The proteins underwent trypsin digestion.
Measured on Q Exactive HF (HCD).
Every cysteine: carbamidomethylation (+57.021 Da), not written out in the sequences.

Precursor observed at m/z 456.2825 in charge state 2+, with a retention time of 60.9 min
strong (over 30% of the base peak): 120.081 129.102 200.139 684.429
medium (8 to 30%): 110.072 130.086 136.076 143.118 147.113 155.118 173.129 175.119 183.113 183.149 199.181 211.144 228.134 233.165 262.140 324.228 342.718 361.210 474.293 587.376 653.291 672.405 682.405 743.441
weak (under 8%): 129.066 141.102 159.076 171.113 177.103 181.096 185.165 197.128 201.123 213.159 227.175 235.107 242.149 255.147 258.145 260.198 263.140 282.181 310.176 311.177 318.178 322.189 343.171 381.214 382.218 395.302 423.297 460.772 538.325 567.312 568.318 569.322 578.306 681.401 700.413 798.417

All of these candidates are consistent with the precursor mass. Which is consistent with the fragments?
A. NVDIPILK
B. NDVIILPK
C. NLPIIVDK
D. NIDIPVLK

Chosen: C (NLPIIVDK). Matched b and y ions stand at 2 for A, 1 for B, 8 for C and 5 for D.

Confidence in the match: confident, 99%
Ion assignments:
129.102 → y1-H2O
130.086 → y1-NH3
147.113 → y1
200.139 → a2
228.134 → b2
262.140 → y2
324.228 → LPI internal
342.718 → y6++
361.210 → y3
423.297 → PIIV internal
474.293 → y4
538.325 → PIIVD internal
587.376 → y5
684.429 → y6